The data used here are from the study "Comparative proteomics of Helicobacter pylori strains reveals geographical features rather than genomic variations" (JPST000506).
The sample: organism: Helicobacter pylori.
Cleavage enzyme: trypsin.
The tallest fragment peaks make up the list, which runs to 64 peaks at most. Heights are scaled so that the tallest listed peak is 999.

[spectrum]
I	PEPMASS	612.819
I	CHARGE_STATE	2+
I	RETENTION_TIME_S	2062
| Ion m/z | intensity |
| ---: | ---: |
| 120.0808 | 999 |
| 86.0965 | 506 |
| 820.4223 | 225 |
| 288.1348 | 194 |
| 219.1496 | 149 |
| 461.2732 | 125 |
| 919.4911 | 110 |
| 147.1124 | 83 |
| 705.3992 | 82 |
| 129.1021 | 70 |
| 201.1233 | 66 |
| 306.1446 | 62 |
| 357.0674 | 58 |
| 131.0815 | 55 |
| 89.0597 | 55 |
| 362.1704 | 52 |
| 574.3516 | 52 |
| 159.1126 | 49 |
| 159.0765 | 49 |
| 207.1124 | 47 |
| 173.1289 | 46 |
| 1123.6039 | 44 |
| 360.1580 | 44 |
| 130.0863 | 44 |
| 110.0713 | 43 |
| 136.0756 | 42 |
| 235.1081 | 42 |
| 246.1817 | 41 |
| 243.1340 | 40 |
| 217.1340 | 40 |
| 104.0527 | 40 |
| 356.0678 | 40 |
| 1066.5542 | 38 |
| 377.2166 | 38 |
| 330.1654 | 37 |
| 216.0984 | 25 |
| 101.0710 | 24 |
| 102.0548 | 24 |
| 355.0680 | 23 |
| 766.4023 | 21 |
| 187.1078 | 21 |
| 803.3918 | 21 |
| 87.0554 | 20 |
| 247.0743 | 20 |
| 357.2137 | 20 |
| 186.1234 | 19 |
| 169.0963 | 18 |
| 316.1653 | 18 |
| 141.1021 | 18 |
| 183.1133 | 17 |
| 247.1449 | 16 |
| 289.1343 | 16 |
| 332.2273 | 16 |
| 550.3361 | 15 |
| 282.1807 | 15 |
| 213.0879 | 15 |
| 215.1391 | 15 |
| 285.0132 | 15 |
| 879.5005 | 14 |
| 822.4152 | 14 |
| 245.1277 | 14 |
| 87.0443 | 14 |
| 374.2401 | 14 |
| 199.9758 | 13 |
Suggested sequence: ASFVDMLSQVK
Estimated confidence: 99%
Theoretical neutral mass: 1223.6220 Da
Cleavages seen: 9 of 10
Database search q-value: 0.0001
From protein: Flagellar hook protein FlgE (flgE, P50610)
Species: Helicobacter pylori
Order taken from the database: A1-S2
Fragment ions:
- 86.0965: imm(L/I)
- 101.0710: imm(Q)
- 104.0527: imm(M)
- 120.0808: imm(F)
- 129.1021: y1-H2O
- 130.0863: y1-NH3
- 131.0815: a2
- 147.1124: y1
- 159.0765: b2
- 173.1289: int. LS-CO
- 183.1133: int. LS-H2O
- 201.1233: int. LS
- 207.1124: int. SF-CO
- 216.0984: int. SQ
- 219.1496: int. FV-CO
- 235.1081: int. SF
- 246.1817: y2
- 247.0743: int. DM
- 247.1449: int. FV
- 288.1348: b3-H2O
- 306.1446: b3
- 357.2137: y3-NH3
- 360.1580: int. DML
- 362.1704: int. FVD
- 374.2401: y3
- 461.2732: y4
- 574.3516: y5
- 705.3992: y6
- 803.3918: y7-NH3
- 820.4223: y7
- 919.4911: y8
- 1066.5542: y9